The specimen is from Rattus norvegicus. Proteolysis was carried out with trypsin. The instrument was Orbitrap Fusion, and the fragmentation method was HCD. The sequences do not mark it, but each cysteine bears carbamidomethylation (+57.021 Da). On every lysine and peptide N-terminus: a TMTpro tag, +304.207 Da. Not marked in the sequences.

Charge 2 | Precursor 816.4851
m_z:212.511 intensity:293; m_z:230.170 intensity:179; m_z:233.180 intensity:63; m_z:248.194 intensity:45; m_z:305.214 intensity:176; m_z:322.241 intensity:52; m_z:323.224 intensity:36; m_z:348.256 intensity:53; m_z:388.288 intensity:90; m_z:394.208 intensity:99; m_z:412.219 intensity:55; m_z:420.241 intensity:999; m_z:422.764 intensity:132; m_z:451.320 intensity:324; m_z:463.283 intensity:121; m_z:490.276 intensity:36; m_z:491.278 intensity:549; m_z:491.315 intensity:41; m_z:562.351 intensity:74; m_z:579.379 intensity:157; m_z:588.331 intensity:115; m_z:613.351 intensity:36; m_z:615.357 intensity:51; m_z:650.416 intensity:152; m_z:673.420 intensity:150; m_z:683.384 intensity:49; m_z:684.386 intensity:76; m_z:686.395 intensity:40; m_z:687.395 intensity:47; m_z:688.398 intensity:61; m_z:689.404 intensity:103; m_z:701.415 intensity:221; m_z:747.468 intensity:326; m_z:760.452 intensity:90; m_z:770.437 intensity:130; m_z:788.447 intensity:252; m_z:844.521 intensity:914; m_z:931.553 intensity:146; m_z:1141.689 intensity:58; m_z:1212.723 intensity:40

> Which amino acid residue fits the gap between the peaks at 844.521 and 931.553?
gap=87.032; residue=serine (S); residue mass=87.032

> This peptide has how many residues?
10 residues.

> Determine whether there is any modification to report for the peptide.
No, none to report.

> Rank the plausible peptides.
DAPLSPPAQK (near certain)

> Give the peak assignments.
y1 +K at 451.320; y2 +Q at 579.379; y3 +A at 650.416; y4 +P at 747.468; y5 +P at 844.521; y5++ at 422.764; y6 +S at 931.553; y8 +PL at 1141.689; y9 +A at 1212.723; b1 +D at 420.241; b2 +A at 491.278; b3 +P at 588.331; b4 +L at 701.415; b5 +S at 788.447; y2-NH3 at 562.351; b5-H2O at 770.437; a2 at 463.283; a4 at 673.420; a5 at 760.452; internal PPAQ at 394.208; tag ion at 305.214